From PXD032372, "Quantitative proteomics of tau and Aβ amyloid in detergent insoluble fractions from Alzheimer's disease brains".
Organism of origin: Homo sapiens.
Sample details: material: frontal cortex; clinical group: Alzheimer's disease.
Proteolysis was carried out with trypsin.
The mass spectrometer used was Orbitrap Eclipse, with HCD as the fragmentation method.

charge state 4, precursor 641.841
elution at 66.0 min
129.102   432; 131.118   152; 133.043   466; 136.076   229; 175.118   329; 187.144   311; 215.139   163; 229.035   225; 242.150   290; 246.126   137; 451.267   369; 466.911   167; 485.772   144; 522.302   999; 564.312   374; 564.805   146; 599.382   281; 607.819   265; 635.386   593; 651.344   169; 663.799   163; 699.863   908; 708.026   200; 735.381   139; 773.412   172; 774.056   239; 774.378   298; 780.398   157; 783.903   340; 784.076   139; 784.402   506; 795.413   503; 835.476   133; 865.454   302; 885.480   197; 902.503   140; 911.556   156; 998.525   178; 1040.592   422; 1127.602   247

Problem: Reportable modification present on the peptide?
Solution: No, nothing to report.

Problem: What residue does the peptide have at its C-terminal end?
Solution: The residue is arginine (R).

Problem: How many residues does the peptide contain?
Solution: The peptide is 22 residues long.

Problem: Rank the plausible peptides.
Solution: LTIQEHLYPAPSSPEKEQLLDR [confident]

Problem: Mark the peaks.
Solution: 136.076 (imm. Y) | 175.118 (y1) | 187.144 (a2) | 215.139 (b2) | 242.150 (int(IQ)) | 451.267 (y7^2) | 466.911 (y12^3) | 564.312 (y9^2) | 607.819 (y10^2) | 651.344 (y11^2) | 699.863 (y12^2) | 735.381 (y13^2) | 773.412 (y6) | 783.903 (y14^2) | 784.076 (y20^3) | 784.402 (y14^2 M+1) | 835.476 (b7) | 865.454 (y15^2) | 998.525 (b8) | 1127.602 (y9)

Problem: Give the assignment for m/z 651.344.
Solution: The peak at m/z 651.344 is y11^2: the last 11 residues (SSPEKEQLLDR), charge 2+.

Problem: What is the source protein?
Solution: Protein FAM171A1 (FAM171A1, Q5VUB5), residues 513 to 534.

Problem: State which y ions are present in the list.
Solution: y1, y6, y7, y9, y10, y11, y12, y13, y14, y15 and y20.